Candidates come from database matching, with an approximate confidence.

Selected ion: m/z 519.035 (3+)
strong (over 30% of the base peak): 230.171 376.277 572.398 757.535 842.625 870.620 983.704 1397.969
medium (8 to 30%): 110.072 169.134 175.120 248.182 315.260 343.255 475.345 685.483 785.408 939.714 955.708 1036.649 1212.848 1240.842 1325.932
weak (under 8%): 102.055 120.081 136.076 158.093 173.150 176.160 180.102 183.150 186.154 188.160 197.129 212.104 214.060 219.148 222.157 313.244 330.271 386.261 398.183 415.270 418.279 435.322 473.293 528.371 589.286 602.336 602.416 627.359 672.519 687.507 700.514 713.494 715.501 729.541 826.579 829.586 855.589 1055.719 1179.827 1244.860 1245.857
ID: (tmt)-IK(tmt)GILPVK(tmt) (prob. 99%)
PTMs: a TMT 6/10/11-plex tag on the N-terminus, a TMT 6/10/11-plex tag on K2 and a TMT 6/10/11-plex tag on K8 | Molecular formula: C66[13C]12H138N13[15N]3O15 | Calculated mass: 1554.0841 Da | Share of listed intensity explained: 64% | Species: Homo sapiens
Identified fragments: 376.277 y1, 475.345 y2, 572.398 y3, 685.483 y4, 855.589 y6, 1212.848 y7, 343.255 b1, 700.514 b2, 757.535 b3, 870.620 b4, 983.704 b5, 1179.827 b7, 315.260 a1, 672.519 a2, 729.541 a3, 842.625 a4, 955.708 a5, 169.134 internal-PV-CO, 197.129 internal-PV, 528.371 internal-K(tmt)GI, 230.171 intact tag

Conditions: Sample source (organism): Homo sapiens. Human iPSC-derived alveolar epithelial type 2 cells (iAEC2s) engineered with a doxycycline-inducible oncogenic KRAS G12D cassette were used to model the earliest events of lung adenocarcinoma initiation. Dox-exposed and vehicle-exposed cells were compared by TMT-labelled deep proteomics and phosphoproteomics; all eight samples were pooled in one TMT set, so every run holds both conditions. Experimental condition: strain: iPSC line with NKX2-1 GFP and SFTPC tdTomato reporters; material: iPSC-derived alveolar epithelial type 2 cells; genotype: doxycycline-inducible KRAS G12D in AAVS1; extract: whole proteome; tmt mix: doxycycline vs vehicle. Enzyme: trypsin. For these measurements the instrument was Q Exactive HF-X. The peak lists were processed by MaxQuant, which moves fragments of known charge to their 1+ m/z.